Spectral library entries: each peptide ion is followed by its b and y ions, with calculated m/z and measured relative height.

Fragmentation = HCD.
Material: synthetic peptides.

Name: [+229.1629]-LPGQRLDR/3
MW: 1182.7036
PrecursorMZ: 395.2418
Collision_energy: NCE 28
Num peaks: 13
175.12 62 y1
202.12 1 y3++
280.17 3 y4++
290.15 9 y2
343.25 63 b1
344.20 1 y5++
391.25 19 b5++
403.23 23 y3
421.24 41 y7++
447.79 5 b6++
497.33 17 b3
505.30 100 b7++
625.39 3 b4

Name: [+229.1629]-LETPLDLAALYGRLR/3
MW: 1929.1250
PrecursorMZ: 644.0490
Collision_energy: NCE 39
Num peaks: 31
175.12 46 y1
251.17 3 y4++
288.20 9 y2
332.70 9 y5++
343.25 21 b1
389.24 11 y6++
424.76 17 y7++
444.30 7 y3
460.28 16 y8++
472.30 36 b2
501.33 13 y4
516.82 100 y9++
573.34 86 b3
664.39 19 y5
670.40 1 b4
679.40 14 y12++
729.92 12 y13++
777.47 10 y6
783.48 7 b5
794.45 7 y14++
821.97 9 b13++
848.51 12 y7
878.51 6 b14++
898.51 70 b6
919.55 8 y8
1011.59 6 b7
1032.63 5 y9
1082.63 4 b8
1147.66 2 y10
1153.67 4 b9
1357.80 1 y12

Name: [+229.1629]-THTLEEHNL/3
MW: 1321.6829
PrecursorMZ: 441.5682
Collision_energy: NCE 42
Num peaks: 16
132.10 9 y1
234.64 57 b2++
246.14 7 y2
285.17 71 b3++
331.22 99 b1
341.71 15 b4++
383.20 13 y3
406.23 34 b5++
468.28 100 b2
470.75 9 b6++
512.25 1 y4
569.32 44 b3
641.29 3 y5
682.41 16 b4
811.45 26 b5
940.49 14 b6

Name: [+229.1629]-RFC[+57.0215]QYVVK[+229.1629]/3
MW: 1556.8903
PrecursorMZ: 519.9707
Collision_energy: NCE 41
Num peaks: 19
193.64 16 b1++
267.17 3 b2++
347.19 10 b3++
369.24 11 y4++
376.28 75 y1
386.27 9 b1
411.22 28 b4++
475.34 100 y2
492.75 44 b5++
533.34 21 b2
542.28 22 b6++
574.41 43 y3
591.82 7 b7++
693.37 17 b3
737.48 15 y4
821.43 17 b4
984.49 15 b5
1083.56 10 b6
1182.63 4 b7

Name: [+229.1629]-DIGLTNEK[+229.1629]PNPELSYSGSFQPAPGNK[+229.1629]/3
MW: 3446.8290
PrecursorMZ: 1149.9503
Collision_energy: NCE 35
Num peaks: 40
322.70 9 y4++
345.20 19 b1
376.28 14 y1
406.75 1 y6++
458.28 9 b2
490.32 4 y2
515.30 6 b3
547.34 4 y3
628.39 8 b4
644.39 100 y4
665.39 25 b8++
713.92 3 b9++
715.43 9 y5
729.43 7 b5
770.94 29 b10++
812.48 76 y6
819.47 3 b11++
843.48 4 b6
883.99 30 b12++
940.54 22 y7
954.49 2 y16++
972.52 13 b7
984.05 11 b14++
1065.58 5 b15++
1087.61 6 y8
1109.09 5 b16++
1137.60 3 b17++
1174.64 5 y9
1181.12 10 b18++
1231.66 9 y10
1238.67 3 y19++
1254.65 5 b19++
1318.70 22 y11
1329.78 17 b8
1402.73 3 b22++
1481.76 2 y12
1495.78 2 y24++
1540.87 5 b10
1568.79 5 y13
1766.97 1 b12

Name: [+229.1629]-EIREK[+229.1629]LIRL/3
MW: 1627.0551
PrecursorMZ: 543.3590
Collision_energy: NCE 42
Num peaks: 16
132.10 10 y1
288.20 23 y2
314.70 15 b3++
359.21 100 b1
379.22 8 b4++
401.29 15 y3
436.32 15 y5++
472.30 26 b2
500.84 28 y6++
557.85 15 b5++
578.89 80 y7++
614.39 28 b6++
635.43 69 y8++
757.44 13 b4
871.63 8 y5
1000.67 8 y6